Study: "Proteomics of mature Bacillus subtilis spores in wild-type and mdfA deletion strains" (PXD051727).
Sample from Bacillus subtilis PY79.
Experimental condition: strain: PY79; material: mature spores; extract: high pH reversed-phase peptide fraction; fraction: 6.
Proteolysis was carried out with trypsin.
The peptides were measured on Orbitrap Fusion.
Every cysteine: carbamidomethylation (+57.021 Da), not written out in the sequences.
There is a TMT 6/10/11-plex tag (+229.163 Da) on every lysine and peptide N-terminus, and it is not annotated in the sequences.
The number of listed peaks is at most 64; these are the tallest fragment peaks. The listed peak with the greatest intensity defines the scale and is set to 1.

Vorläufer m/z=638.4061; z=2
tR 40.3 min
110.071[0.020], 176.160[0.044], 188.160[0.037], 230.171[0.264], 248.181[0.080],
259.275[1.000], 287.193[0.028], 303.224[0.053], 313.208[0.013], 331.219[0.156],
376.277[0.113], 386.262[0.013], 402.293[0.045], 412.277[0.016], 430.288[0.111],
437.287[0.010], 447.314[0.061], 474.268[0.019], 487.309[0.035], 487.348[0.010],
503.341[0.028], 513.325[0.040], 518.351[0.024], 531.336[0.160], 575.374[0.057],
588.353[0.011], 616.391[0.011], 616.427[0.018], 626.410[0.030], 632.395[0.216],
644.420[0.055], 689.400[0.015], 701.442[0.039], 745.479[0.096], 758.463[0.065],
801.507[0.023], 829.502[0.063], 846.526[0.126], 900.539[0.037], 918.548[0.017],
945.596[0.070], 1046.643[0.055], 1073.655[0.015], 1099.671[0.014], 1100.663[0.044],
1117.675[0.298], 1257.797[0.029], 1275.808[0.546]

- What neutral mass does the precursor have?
  Applying (m/z − 1.00728) × 2 yields 1274.798 Da.

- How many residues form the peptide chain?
  Residues: 9.

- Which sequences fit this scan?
  TVTIGGAAK
Confidence: 99%

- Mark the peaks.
  1275.81 is p; 230.17 is tag ion; 632.40 is y5; 531.34 is b3; 331.22 is b1; 846.53 is y7; 376.28 is y1; 430.29 is b2; 745.48 is y6; 945.60 is y8; 758.46 is b6; 829.50 is b7; 447.31 is y2; 575.37 is y4; 644.42 is b4; 303.22 is a1; 402.29 is a2; 513.33 is b3-H2O; 701.44 is b5; 900.54 is b8; 626.41 is b4-H2O; 503.34 is a3; 518.35 is y3; 801.51 is a7; 616.43 is a4; 412.28 is b2-H2O

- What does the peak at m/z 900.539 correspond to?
  The annotation at m/z 900.539 is b8, which stands for the first 8 residues (TVTIGGAA), charge 1+.

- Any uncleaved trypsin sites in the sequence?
  Count: 0.

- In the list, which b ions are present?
  b1, b2, b3, b4, b5, b6, b7 and b8.

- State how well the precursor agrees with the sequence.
  m/z calculated: 638.4055. Resulting error: +1.0 ppm.